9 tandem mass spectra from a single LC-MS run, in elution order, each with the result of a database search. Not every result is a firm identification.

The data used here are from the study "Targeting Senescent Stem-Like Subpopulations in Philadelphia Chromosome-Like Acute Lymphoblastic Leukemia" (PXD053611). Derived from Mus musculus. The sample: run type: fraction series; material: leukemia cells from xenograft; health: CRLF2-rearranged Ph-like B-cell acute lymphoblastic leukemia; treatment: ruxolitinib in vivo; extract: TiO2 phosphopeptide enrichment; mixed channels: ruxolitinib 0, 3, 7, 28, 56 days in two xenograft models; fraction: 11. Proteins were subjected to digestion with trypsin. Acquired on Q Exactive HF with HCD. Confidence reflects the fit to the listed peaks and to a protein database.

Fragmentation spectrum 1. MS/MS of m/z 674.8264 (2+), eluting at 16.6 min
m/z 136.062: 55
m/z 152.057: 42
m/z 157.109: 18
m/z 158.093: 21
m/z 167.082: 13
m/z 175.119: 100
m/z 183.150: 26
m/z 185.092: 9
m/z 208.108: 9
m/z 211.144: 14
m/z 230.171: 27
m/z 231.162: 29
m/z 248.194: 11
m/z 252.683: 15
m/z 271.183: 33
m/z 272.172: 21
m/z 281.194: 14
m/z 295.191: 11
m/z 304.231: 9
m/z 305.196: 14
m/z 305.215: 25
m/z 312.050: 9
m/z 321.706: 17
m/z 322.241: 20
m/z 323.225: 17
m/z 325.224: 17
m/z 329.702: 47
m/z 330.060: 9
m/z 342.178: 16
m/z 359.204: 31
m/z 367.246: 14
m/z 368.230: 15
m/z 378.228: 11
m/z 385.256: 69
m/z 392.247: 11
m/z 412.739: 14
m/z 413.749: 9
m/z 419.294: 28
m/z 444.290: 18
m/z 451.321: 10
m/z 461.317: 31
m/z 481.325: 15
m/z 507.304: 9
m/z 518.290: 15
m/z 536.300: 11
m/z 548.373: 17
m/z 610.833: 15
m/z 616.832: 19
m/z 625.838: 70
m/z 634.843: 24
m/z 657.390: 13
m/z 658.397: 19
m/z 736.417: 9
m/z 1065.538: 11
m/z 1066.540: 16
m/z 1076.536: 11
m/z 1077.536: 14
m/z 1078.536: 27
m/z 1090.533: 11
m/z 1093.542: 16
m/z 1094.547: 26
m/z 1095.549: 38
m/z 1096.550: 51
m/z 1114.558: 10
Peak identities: y1-H2O at 157.109, y1-NH3 at 158.093, y1 at 175.119, intact tag at 305.215, y3-NH3 at 342.178, y3 at 359.204, b1 at 392.247, b3-H2O at 518.290, b3 at 536.300, parent-H3PO4++ at 625.838, b5 at 736.417
Proposed sequence: [+304.2071]-SGSISSS[+79.9663]PSR [70%] or [+304.2071]-SGSISS[+79.9663]SPSR [25%]

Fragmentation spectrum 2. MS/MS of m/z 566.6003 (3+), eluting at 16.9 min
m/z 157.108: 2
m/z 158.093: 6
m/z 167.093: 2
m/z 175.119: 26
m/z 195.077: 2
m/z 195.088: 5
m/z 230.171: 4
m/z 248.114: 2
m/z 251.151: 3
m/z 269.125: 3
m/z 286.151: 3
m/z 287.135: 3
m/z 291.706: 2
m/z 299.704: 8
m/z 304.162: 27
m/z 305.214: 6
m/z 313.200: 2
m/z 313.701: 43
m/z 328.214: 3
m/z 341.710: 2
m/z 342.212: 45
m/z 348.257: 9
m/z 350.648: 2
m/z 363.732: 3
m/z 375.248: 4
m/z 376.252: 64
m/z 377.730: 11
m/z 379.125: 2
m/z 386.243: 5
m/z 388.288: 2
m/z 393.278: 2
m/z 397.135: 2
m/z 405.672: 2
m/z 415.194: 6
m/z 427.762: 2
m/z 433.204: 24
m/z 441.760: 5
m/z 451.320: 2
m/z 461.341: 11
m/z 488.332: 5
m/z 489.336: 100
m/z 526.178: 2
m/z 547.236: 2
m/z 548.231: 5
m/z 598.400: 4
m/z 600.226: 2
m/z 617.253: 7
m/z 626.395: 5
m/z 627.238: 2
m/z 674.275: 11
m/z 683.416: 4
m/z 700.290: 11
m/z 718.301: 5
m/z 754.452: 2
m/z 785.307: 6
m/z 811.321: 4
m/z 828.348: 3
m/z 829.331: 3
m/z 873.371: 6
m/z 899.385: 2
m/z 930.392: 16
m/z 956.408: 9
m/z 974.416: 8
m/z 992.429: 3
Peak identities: y1-H2O at 157.108, y1-NH3 at 158.093, internal HG-CO at 167.093, y1 at 175.119, internal HG at 195.088, internal LH at 251.151, y2-H2O at 286.151, y2-NH3 at 287.135, y2 at 304.162, intact tag at 305.214, b3++ at 313.701, b4++ at 342.212, a1 at 348.257, b1 at 376.252, b5++ at 377.730, y3-H2O at 415.194, y3 at 433.204, b6++ at 441.760, a2 at 461.341, b2 at 489.336, y4 at 548.231, a3 at 598.400, y5-H3PO4 at 617.253, b3 at 626.395, b4 at 683.416, y6-H3PO4 at 718.301, b5 at 754.452, y9-H3PO4 at 974.416
Proposed sequence: [+304.2071]-ALHGAQTS[+79.9663]DEER [80%] or [+304.2071]-ALHGAQT[+79.9663]SDEER [15%]

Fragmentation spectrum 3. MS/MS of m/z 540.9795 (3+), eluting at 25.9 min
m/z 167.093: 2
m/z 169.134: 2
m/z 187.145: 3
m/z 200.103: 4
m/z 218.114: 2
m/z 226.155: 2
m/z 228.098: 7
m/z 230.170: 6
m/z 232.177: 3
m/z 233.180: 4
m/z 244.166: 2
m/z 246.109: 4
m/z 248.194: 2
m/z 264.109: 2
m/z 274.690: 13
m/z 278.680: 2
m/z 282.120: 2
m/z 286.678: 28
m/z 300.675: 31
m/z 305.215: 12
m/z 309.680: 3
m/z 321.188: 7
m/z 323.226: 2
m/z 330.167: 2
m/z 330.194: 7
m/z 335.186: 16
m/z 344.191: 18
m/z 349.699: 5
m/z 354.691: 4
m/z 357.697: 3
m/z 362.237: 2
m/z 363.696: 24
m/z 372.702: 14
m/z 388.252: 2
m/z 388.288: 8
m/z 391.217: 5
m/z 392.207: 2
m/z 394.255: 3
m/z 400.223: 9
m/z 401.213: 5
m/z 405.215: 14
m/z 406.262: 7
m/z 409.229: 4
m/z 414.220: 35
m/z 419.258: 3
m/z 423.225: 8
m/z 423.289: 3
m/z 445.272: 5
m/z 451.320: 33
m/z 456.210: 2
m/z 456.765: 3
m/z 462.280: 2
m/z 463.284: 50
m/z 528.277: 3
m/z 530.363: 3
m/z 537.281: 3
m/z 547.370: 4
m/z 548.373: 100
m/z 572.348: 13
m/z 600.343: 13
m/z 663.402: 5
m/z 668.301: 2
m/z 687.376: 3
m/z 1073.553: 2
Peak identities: internal SGT-H2O at 228.098, internal SGT at 246.109, internal GHS-H2O at 264.109, y2++ at 274.690, internal GHS at 282.120, b3++ at 300.675, intact tag at 305.215, internal TLD at 330.167, b4-H2O++ at 335.186, b4++ at 344.191, b5-H2O++ at 363.696, b5++ at 372.702, b1 at 406.262, b6-H2O++ at 414.220, b6++ at 423.225, b2-H2O at 445.272, y1 at 451.320, b2 at 463.284, b8-H2O++ at 528.277, y2-H2O at 530.363, b8++ at 537.281, y2 at 548.373, a3 at 572.348, b3 at 600.343, y3 at 663.402, b4 at 687.376, b8 at 1073.553
Proposed sequence: [+304.2071]-TGHSGTLDPK[+304.2071] [99%]
Monoisotopic mass: 1619.9128 Da
Intensity explained: 72%
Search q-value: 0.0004
Order taken from the database: none

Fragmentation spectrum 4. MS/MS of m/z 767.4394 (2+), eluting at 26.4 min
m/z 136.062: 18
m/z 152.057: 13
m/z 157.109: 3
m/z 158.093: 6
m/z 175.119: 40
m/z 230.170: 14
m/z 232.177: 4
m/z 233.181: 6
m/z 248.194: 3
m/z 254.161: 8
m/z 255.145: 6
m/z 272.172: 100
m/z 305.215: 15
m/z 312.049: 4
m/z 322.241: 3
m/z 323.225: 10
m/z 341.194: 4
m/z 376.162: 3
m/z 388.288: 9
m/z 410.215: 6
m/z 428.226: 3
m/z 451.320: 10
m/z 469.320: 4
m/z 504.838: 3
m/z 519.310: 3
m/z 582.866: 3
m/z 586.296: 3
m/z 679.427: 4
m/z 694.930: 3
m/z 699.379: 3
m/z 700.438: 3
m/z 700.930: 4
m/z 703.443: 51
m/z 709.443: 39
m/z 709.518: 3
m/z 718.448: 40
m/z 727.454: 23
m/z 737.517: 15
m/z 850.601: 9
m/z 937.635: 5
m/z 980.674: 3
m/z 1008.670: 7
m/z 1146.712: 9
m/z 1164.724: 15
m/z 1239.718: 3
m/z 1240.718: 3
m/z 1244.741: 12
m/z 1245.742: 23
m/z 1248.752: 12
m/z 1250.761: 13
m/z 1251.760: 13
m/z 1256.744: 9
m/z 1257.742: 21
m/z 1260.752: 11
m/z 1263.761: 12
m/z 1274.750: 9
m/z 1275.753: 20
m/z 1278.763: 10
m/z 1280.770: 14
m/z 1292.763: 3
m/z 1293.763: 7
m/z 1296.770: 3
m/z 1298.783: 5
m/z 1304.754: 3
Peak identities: y1-H2O at 157.109, y1-NH3 at 158.093, y1 at 175.119, y2-H2O at 254.161, y2-NH3 at 255.145, y2 at 272.172, intact tag at 305.215, y3-H3PO4 at 341.194, y4-H3PO4 at 428.226, b4++ at 504.838, b6-H3PO4++ at 582.866, y6-H3PO4 at 586.296, y7-H3PO4 at 699.379, a1 at 709.518, parent-H3PO4++ at 718.448, b1 at 737.517, b2 at 850.601, b3 at 937.635, a4 at 980.674, b4 at 1008.670, b6-H3PO4 at 1164.724
Proposed sequence: [+304.2071]-K[+304.2071]LSASS[+79.9663]PR [98%]
Monoisotopic mass: 1532.8573 Da
Intensity explained: 39%
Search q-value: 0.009
Order taken from the database: S5-S6

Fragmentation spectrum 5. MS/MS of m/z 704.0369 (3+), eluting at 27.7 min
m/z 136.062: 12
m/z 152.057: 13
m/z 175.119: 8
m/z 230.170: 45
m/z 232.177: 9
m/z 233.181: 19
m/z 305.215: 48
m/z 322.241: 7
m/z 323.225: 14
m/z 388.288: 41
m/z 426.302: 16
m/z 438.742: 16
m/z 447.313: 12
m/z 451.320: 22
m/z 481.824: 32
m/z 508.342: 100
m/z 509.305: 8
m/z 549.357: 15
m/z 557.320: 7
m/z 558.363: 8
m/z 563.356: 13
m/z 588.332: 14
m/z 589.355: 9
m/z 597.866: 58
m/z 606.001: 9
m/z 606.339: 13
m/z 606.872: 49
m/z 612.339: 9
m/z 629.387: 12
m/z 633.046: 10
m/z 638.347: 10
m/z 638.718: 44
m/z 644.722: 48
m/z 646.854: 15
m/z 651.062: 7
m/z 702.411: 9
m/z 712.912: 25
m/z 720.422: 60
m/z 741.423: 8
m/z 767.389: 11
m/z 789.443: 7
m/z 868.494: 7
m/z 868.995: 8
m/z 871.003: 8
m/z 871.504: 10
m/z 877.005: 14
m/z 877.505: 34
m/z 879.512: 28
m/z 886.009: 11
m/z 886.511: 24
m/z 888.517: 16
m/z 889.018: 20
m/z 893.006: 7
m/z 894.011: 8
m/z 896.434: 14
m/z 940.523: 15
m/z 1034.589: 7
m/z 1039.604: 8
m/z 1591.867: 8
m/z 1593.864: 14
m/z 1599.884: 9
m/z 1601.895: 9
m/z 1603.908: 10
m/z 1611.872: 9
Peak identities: intact tag at 305.215, b2++ at 447.313, y1 at 451.320, b3-H3PO4++ at 481.824, y2 at 508.342, b4-H3PO4++ at 563.356, y3-NH3 at 606.339, b4++ at 612.339, b5-H3PO4++ at 646.854, y4-H2O at 702.411, y4 at 720.422, y5-H3PO4 at 789.443
Proposed sequence: [+304.2071]-K[+304.2071]RS[+79.9663]YS[+79.9663]PDGK[+304.2071] [99%]
Monoisotopic mass: 2109.0843 Da
Intensity explained: 28%
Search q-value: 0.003
Order taken from the database: K1-R2, S3-Y4, P6-D7

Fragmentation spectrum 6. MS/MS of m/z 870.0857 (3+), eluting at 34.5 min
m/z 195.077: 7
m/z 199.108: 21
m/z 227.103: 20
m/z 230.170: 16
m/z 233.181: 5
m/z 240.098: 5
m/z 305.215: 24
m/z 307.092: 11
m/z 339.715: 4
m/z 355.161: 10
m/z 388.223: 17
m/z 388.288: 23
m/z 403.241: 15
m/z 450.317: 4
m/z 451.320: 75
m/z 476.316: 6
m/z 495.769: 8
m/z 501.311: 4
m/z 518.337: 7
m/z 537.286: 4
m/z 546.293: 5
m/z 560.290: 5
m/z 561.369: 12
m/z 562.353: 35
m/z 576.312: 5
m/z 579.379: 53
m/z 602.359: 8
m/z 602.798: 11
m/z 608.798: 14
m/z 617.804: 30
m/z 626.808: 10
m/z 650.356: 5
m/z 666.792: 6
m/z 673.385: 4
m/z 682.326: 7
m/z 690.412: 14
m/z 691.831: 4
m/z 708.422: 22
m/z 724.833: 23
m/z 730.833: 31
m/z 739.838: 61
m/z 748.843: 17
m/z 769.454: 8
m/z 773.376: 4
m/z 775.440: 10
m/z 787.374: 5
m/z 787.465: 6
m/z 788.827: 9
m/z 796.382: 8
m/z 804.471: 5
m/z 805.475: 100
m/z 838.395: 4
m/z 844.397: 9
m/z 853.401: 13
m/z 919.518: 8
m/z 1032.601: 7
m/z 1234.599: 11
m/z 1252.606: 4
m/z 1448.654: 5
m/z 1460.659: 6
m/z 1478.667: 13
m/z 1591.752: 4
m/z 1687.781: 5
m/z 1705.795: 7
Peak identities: internal PE-CO at 199.108, internal PE at 227.103, intact tag at 305.215, internal PEQ at 355.161, b5-H3PO4++ at 388.223, y4++ at 403.241, y1 at 451.320, b7-H3PO4++ at 495.769, b2-NH3 at 501.311, b2 at 518.337, b8-H3PO4++ at 560.290, y2-H2O at 561.369, y2-NH3 at 562.353, y2 at 579.379, b3-NH3 at 602.359, b9-H3PO4++ at 617.804, b9++ at 666.792, b10-H3PO4++ at 682.326, y3-H2O at 690.412, y3 at 708.422, b11-H3PO4++ at 739.838, b5-H3PO4 at 775.440, y4-H2O at 787.465, b11++ at 788.827, b12-H3PO4++ at 796.382, y4 at 805.475, b13-H3PO4++ at 853.401, y5 at 919.518, y6 at 1032.601, b9-H3PO4 at 1234.599, b11-H3PO4 at 1478.667, b12-H3PO4 at 1591.752, b13-H3PO4 at 1705.795
Proposed sequence: [+304.2071]-GRTSS[+79.9663]TNEDEDLNPEQK[+304.2071] [70%] or [+304.2071]-GRTS[+79.9663]STNEDEDLNPEQK[+304.2071] [25%]

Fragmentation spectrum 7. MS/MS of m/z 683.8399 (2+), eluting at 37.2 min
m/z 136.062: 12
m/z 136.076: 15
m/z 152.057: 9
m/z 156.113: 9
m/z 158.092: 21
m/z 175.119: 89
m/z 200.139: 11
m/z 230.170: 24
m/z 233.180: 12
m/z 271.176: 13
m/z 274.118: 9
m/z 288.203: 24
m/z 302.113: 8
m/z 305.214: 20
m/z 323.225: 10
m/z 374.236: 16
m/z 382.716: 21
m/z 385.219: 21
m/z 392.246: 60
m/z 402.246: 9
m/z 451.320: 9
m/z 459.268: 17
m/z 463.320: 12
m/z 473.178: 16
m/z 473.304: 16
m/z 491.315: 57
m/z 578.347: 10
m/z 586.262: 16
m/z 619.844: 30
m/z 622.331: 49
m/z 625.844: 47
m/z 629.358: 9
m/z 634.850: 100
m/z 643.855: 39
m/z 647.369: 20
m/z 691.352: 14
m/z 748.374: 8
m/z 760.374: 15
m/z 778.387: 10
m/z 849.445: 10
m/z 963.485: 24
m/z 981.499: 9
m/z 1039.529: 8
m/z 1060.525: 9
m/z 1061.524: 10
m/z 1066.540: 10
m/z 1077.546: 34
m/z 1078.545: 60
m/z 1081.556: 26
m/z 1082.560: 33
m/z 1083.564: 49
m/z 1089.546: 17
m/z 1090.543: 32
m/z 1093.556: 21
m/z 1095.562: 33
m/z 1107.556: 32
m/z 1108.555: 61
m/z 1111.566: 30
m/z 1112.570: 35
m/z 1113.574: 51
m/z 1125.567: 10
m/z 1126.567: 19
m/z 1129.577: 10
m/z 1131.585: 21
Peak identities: imm(Y) at 136.076, y1-NH3 at 158.092, y1 at 175.119, y2-NH3 at 271.176, y2 at 288.203, intact tag at 305.214, y3-NH3 at 385.219, b1 at 392.246, y3 at 402.246, y4 at 459.268, a2 at 463.320, b2-H2O at 473.304, b2 at 491.315, b3 at 578.347, y5 at 622.331, parent-H3PO4++ at 634.850, b4-H3PO4 at 647.369, y6-H3PO4 at 691.352, y7-H3PO4 at 778.387, b7-H3PO4 at 981.499
Proposed sequence: [+304.2071]-SVSS[+79.9663]YGNIR [99%]
Monoisotopic mass: 1365.6614 Da
Intensity explained: 38%
Order taken from the database: none

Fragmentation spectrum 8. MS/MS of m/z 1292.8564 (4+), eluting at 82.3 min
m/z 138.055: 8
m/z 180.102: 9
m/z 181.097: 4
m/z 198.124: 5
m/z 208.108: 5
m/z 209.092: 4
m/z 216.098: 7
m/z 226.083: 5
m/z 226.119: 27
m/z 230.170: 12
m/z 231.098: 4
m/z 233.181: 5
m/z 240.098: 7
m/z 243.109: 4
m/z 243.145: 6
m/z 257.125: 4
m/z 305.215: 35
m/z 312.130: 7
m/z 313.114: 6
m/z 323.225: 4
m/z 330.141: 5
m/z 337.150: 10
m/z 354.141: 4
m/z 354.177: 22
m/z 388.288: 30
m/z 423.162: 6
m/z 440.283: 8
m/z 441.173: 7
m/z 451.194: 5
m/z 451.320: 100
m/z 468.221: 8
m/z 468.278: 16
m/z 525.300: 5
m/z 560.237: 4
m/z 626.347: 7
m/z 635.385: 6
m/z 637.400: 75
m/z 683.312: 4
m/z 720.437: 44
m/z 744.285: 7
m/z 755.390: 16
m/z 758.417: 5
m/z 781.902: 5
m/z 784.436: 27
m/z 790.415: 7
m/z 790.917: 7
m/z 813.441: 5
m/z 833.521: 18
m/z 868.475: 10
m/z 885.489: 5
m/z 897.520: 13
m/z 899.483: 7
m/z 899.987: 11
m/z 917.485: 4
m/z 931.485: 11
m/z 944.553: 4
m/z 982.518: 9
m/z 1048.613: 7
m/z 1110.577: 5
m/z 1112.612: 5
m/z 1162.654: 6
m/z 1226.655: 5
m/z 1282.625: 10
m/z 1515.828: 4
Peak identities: internal QP-CO at 198.124, internal SQ at 216.098, internal QP at 226.119, internal TE at 231.098, internal NQ at 243.109, internal QQ at 257.125, intact tag at 305.215, internal QNS-H2O at 312.130, internal QNS at 330.141, internal QPQ at 354.177, a1 at 440.283, y1 at 451.320, internal PQQN at 468.221, b1 at 468.278, b2 at 525.300, internal PPSYD at 560.237, b3 at 626.347, y2 at 637.400, internal PQQNSQ at 683.312, y3-CH4SO at 720.437, b4 at 755.390, y10-CH4SO++ at 758.417, y10-NH3++ at 781.902, y3 at 784.436, y10++ at 790.415, y10++ iso1 at 790.917, y4-CH4SO at 833.521, b5 at 868.475, y4 at 897.520, b11++ at 931.485, b6 at 982.518, y6-CH4SO at 1048.613, b7 at 1110.577, y6 at 1112.612, y7-CH4SO at 1162.654, y7 at 1226.655, b9 at 1282.625, y10-CH4SO at 1515.828
Proposed sequence: [+304.2071]-YGTELNQGDM[+15.9949]K[+304.2071]PPSYDS[+79.9663]DEGNETEVQPQQNSQLM[+15.9949]WK[+304.2071] [30%] or [+304.2071]-YGTELNQGDM[+15.9949]K[+304.2071]PPS[+79.9663]YDSDEGNETEVQPQQNSQLM[+15.9949]WK[+304.2071] [30%] or [+304.2071]-YGTELNQGDM[+15.9949]K[+304.2071]PPSYDSDEGNET[+79.9663]EVQPQQNSQLM[+15.9949]WK[+304.2071] [20%] or [+304.2071]-YGTELNQGDM[+15.9949]K[+304.2071]PPSY[+79.9663]DSDEGNETEVQPQQNSQLM[+15.9949]WK[+304.2071] [10%]

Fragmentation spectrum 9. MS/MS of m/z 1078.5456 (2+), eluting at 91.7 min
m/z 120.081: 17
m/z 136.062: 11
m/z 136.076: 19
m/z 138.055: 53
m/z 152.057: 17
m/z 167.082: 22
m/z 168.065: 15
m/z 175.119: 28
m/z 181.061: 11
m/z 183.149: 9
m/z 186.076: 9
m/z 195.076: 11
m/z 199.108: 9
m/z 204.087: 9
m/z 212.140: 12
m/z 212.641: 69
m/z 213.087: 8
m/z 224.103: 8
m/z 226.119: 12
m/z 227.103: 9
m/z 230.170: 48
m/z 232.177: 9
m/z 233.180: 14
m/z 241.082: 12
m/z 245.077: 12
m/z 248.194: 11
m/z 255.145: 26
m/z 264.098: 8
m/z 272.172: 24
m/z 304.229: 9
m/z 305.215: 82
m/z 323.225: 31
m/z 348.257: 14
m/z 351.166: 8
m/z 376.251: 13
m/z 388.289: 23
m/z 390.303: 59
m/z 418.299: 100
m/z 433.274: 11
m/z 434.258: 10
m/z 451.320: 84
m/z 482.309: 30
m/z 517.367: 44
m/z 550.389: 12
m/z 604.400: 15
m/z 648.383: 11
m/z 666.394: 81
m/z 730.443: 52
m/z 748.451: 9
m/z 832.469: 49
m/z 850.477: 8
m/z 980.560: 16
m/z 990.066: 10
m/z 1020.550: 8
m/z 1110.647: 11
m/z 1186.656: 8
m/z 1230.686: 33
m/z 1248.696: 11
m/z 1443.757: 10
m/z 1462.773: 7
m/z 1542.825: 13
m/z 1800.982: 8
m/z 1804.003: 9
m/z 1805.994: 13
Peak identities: y1 at 175.119, y2-NH3 at 255.145, y2 at 272.172, intact tag at 305.215, a1 at 390.303, b1 at 418.299, y4 at 482.309, b2 at 517.367, b3 at 604.400, y6-H2O at 648.383, y6 at 666.394, b5-H3PO4 at 730.443, y8-H3PO4 at 832.469, b7-H2O at 1020.550, y12-H3PO4 at 1230.686
Proposed sequence: [+304.2071]-IVSGS[+79.9663]PISTPS[+79.9663]PSPLPR [65%] or [+304.2071]-IVSGS[+79.9663]PIST[+79.9663]PSPSPLPR [20%] or [+304.2071]-IVSGS[+79.9663]PIS[+79.9663]TPSPSPLPR [10%]